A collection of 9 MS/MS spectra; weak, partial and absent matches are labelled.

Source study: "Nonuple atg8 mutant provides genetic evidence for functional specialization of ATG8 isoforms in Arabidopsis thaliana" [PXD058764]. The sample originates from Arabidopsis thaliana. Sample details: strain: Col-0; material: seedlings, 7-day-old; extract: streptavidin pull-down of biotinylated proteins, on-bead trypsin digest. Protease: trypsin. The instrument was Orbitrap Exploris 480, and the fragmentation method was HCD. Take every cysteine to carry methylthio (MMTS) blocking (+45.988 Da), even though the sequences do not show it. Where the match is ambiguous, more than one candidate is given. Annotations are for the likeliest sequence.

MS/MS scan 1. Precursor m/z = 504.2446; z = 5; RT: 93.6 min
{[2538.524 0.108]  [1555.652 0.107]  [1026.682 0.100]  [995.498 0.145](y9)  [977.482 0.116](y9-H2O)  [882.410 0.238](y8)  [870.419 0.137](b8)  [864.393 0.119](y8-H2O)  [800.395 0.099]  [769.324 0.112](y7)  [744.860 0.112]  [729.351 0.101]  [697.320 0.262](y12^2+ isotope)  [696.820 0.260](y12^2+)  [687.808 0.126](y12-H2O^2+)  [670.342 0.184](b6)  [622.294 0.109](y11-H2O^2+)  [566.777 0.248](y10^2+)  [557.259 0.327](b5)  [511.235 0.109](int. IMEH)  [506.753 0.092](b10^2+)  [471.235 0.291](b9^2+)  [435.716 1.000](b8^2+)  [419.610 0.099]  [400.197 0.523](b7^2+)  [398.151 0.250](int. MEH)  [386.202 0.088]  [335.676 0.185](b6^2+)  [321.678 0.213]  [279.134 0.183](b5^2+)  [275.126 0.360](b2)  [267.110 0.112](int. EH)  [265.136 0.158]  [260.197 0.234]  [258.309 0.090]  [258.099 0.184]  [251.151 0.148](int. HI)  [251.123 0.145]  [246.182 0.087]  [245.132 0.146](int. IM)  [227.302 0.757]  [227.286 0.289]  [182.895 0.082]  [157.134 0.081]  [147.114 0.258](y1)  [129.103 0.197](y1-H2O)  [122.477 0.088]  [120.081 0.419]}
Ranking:
1. HHPGQIEAAAIMEHILDGS[-18.0106]SYMK (confidence 30%)
2. HHPGQIEAAAIMEHILDGSS[-18.0106]YMK (confidence 30%)
3. HHPGQIEAAAIMEHILD[-18.0106]GSSYMK (confidence 25%)

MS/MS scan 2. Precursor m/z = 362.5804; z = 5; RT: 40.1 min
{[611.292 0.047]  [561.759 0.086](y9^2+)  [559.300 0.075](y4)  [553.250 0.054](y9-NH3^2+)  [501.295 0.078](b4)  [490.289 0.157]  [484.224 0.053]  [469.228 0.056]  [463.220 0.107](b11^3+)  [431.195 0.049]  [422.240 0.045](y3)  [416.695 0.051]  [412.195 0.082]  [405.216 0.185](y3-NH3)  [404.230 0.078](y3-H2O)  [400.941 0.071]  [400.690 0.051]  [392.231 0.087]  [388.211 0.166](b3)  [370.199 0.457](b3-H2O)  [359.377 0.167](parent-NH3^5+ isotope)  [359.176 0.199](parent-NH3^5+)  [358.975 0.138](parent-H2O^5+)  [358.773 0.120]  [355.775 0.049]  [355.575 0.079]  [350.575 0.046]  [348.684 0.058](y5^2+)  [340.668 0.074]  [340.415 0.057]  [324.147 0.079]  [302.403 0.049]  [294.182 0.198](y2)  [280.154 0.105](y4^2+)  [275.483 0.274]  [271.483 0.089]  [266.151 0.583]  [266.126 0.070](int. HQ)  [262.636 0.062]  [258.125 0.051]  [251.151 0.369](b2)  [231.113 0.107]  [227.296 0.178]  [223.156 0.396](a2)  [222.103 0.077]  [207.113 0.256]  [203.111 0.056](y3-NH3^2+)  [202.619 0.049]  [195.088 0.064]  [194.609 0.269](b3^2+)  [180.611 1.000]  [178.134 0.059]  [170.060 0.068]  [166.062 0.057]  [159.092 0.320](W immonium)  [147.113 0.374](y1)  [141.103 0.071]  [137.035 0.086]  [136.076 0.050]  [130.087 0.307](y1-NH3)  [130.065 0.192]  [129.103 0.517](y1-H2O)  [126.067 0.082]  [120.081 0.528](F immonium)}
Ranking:
1. HIHIWH[+15.9949]GSEHHQFK (confidence 50%)
2. HIHIWHGSEH[+15.9949]HQFK (confidence 10%)
3. HIHIW[+15.9949]HGSEHHQFK (confidence 10%)

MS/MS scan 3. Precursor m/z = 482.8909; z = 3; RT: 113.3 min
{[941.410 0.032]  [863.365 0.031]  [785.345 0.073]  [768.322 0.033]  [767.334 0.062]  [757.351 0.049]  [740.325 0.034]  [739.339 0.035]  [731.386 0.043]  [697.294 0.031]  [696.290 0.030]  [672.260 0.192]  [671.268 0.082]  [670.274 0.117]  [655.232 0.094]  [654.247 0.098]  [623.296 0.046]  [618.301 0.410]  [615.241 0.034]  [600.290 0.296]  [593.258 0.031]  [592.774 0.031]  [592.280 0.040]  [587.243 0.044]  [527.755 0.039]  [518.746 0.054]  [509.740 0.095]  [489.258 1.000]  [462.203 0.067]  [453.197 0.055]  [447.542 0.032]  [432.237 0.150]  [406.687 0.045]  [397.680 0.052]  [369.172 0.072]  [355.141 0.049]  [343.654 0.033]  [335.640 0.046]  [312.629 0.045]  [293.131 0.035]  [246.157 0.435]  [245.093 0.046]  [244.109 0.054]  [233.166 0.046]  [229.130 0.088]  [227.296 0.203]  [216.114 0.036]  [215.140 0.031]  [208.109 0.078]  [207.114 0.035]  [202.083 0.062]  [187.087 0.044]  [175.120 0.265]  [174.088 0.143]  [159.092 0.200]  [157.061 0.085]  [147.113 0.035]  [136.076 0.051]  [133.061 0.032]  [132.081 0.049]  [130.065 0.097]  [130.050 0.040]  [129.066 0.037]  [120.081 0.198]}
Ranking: unidentified

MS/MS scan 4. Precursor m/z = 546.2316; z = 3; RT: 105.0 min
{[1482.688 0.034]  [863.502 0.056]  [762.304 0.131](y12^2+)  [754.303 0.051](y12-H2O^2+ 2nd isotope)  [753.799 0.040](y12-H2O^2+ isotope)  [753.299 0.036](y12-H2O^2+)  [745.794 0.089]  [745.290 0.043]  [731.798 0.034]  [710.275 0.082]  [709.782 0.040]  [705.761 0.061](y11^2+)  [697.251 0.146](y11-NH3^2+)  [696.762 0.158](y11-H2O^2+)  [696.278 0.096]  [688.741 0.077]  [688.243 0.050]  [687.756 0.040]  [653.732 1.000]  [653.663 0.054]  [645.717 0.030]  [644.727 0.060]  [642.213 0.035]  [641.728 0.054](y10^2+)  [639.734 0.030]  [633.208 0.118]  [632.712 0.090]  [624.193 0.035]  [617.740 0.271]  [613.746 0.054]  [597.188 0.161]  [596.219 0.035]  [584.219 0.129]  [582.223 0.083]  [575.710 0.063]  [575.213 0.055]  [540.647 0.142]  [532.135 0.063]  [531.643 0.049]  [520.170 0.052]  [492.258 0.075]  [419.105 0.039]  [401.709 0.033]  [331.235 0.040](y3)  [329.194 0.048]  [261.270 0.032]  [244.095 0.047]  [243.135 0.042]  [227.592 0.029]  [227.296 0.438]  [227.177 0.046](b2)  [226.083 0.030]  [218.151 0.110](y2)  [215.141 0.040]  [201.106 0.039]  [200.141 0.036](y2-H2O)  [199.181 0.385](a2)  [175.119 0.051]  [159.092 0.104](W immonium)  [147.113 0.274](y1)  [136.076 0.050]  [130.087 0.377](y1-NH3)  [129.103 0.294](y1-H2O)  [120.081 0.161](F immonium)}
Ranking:
1. LIQDWFCNSDIAK and a calcium ion in place of two protons (+37.947 Da), position not fixed by the fragments (confidence 90%)

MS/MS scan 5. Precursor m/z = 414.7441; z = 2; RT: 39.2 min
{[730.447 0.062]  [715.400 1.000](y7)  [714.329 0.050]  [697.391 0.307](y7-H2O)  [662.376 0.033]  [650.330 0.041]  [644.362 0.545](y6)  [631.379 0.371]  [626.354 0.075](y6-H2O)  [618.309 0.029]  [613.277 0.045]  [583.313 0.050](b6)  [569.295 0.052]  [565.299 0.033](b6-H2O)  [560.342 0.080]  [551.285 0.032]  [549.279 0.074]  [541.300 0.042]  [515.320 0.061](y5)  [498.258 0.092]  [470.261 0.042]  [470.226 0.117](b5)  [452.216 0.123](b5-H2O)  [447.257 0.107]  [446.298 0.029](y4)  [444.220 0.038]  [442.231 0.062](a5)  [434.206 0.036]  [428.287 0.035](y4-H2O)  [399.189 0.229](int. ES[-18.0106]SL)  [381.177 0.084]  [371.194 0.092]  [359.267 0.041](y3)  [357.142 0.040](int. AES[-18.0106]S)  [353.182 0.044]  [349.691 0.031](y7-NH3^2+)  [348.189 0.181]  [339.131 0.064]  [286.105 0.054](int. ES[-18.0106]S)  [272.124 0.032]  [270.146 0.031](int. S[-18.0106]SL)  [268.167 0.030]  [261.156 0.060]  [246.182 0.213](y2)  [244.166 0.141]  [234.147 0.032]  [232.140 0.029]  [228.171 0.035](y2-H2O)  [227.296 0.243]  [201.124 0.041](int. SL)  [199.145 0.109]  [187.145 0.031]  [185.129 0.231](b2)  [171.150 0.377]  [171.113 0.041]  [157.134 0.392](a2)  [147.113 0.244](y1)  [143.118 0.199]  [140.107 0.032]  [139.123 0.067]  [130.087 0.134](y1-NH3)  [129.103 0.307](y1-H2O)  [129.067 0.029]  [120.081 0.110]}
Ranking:
1. IAES[-18.0106]SLVK (confidence 60%)
2. IAESS[-18.0106]LVK (confidence 15%)
3. IAE[-18.0106]SSLVK (confidence 15%)

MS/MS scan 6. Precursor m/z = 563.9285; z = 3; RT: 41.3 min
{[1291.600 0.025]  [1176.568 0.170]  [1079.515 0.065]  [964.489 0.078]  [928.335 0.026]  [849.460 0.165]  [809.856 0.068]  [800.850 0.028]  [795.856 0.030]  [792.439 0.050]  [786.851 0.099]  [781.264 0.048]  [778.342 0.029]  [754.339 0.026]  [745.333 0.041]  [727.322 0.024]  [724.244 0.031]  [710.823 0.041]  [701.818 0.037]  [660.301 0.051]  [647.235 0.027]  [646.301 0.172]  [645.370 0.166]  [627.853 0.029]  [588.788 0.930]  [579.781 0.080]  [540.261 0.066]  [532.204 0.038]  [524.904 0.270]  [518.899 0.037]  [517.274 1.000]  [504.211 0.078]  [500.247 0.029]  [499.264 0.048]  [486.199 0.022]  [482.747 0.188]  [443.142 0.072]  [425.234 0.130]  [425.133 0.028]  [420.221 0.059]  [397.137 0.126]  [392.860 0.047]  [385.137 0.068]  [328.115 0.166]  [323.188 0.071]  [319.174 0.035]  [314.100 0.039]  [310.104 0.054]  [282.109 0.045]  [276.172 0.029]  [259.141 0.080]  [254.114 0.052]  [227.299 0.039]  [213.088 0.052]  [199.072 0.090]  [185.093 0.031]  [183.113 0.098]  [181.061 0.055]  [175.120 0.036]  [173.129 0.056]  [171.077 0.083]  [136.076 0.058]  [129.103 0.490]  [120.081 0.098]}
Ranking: no confident match

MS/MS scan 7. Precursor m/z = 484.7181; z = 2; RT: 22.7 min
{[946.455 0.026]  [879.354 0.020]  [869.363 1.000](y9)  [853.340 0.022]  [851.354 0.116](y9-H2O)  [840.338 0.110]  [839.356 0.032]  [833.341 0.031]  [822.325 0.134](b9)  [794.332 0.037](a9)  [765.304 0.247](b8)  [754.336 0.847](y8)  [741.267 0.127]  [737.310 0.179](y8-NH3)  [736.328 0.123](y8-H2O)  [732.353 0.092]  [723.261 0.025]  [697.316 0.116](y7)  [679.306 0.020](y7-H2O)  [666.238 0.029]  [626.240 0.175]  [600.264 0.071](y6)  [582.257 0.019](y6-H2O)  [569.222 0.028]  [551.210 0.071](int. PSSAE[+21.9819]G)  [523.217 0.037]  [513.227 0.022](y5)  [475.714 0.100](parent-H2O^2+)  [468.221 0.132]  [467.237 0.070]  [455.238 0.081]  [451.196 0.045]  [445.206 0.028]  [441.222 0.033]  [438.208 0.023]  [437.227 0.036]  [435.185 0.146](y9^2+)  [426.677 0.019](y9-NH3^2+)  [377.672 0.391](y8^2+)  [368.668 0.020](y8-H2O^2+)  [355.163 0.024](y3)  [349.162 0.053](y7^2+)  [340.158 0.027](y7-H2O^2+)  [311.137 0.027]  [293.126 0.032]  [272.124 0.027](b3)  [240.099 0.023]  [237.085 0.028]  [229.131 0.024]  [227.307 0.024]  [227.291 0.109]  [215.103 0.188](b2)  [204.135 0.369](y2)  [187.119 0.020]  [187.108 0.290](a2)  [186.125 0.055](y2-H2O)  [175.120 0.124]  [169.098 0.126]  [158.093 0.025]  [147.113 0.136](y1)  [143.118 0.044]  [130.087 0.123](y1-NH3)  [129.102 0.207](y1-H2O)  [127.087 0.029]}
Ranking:
1. VDGPSSAEGK plus a sodium ion in place of a proton (+21.982 Da), site not determined (confidence 90%)

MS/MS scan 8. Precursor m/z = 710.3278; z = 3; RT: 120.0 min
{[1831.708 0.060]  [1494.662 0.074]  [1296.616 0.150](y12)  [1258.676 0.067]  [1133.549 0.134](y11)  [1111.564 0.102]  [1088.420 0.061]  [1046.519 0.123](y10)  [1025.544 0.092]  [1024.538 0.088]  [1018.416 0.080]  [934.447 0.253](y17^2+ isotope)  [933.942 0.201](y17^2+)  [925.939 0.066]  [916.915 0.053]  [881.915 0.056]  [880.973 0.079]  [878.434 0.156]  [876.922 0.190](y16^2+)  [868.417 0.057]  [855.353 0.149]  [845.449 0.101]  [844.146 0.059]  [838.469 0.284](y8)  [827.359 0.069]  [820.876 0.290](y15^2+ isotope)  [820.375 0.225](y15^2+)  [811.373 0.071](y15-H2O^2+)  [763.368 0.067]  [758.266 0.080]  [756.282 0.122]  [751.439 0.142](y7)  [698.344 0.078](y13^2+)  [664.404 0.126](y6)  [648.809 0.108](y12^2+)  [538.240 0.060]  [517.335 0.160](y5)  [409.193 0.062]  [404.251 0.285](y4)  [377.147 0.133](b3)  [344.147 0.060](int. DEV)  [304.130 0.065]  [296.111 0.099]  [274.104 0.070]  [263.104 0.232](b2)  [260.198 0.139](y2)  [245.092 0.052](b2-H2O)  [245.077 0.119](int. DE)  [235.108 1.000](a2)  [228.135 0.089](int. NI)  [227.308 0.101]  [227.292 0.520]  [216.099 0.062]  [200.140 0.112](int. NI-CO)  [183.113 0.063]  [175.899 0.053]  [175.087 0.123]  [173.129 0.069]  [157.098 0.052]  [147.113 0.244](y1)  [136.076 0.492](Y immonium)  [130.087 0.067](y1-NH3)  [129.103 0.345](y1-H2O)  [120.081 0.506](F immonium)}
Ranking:
1. DFNIDEVYSGESSFIGSLK + a sodium ion in place of a proton (+21.982 Da) (site open) (confidence 90%)

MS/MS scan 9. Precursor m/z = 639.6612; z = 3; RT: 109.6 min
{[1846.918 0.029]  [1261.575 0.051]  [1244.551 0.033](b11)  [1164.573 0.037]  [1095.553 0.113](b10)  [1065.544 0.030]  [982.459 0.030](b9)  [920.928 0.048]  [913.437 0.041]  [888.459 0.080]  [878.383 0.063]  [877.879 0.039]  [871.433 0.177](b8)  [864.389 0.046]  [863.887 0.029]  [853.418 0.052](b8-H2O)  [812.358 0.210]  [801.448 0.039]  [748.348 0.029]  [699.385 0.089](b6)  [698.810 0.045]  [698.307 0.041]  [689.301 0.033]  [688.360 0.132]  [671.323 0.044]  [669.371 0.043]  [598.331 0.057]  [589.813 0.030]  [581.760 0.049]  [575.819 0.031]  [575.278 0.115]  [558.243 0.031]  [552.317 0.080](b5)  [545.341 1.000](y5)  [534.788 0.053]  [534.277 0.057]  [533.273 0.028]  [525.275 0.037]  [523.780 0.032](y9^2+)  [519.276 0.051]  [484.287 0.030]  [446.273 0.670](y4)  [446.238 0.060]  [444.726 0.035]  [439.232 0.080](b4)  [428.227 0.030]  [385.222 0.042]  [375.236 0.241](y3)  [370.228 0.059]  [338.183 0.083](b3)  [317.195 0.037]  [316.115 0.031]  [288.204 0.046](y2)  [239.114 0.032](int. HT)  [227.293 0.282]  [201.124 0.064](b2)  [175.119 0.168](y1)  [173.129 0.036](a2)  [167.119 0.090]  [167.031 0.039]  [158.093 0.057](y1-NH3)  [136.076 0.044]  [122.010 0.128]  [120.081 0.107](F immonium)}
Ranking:
1. SLHTLFGDE[-18.0106]LCKVASLR (confidence 85%)
Elemental formula: C84H137N23O24S2
Share of listed intensity explained: 56%